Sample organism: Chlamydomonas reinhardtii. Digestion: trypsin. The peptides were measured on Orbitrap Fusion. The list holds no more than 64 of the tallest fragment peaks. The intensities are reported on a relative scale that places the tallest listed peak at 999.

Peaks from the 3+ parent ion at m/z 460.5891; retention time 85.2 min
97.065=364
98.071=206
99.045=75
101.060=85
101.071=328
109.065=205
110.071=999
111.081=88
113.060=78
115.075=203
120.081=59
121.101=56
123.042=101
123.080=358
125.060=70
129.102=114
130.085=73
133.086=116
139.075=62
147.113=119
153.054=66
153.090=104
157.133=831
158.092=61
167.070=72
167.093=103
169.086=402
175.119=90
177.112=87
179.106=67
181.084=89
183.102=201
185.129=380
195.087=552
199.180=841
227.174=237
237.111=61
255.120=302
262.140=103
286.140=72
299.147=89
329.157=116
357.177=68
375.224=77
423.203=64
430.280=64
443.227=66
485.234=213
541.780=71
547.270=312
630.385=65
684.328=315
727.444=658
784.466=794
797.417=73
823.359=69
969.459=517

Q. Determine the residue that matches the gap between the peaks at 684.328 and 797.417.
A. The gap amounts to 113.089; the matching residue is leucine or isoleucine (L/I) at residue mass 113.084.

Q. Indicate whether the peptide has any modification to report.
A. No modification to report.

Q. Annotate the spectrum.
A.
| m/z | ion |
|---|---|
| 147.113 | y1 +K |
| 262.140 | y2 +D |
| 375.224 | y3 +L |
| 547.270 | y5 +GD |
| 684.328 | y6 +H |
| 797.417 | y7 +L |
| 969.459 | y9 +GD |
| 485.234 | y9^2+ |
| 541.780 | y10^2+ +I |
| 227.174 | b2 +II |
| 129.102 | y1-H2O |
| 130.085 | y1-NH3 |
| 237.111 | y4-NH3^2+ |
| 199.180 | a2 |
| 286.140 | internal IGD |
| 357.177 | internal AIGD |
| 110.071 | imm(H) |

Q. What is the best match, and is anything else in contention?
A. IIAIGDLHGDLDK (high)

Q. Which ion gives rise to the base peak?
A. Ion imm(H) is the peak at m/z 110.071: the immonium ion of histidine.